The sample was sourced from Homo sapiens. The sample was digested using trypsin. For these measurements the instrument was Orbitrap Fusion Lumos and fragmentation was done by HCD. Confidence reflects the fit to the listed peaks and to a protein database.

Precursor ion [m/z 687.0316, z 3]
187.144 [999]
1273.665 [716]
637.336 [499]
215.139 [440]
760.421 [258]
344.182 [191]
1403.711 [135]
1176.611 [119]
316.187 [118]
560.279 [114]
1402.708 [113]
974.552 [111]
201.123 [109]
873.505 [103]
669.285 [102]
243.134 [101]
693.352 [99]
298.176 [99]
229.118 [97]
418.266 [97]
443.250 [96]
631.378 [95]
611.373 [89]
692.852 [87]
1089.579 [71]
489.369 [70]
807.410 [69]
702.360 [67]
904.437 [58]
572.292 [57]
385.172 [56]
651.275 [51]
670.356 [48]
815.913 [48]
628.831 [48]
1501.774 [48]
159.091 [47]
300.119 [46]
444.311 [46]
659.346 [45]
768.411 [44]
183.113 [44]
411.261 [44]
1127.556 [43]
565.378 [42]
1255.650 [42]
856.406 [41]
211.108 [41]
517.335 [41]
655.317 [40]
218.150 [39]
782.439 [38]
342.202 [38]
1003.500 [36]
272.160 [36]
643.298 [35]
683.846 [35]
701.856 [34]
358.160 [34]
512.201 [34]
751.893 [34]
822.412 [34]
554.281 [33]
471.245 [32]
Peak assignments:
187.144  a_2
201.123  y_2-NH3
211.108  EV-H2O internal
215.139  b_2
218.150  y_2
229.118  EV internal
243.134  LE internal
272.160  K[+72.0211]A internal
298.176  b_3-H2O
300.119  PSD internal
316.187  b_3
342.202  LEV internal
344.182  TLE internal
358.160  EVE internal
411.261  b_4-H2O
418.266  y_3
443.250  TLEV internal
471.245  LEVE internal
517.335  y_4
631.378  y_5
637.336  y_11(2+)
643.298  PSDTIE internal
692.852  y_12-H2O(2+)
693.352  y_12-H2O(2+) M+1
701.856  y_12(2+)
760.421  y_6
768.411  b_7-H2O
815.913  y_14(2+)
873.505  y_7
974.552  y_8
1089.579  y_9
1176.611  y_10
1255.650  y_11-H2O
1273.665  y_11
1402.708  y_12
1403.711  y_12 M+1
1501.774  y_13
Shortlist:
  TITLEVEPSDTIENVK[+72.0211]AK, 0.60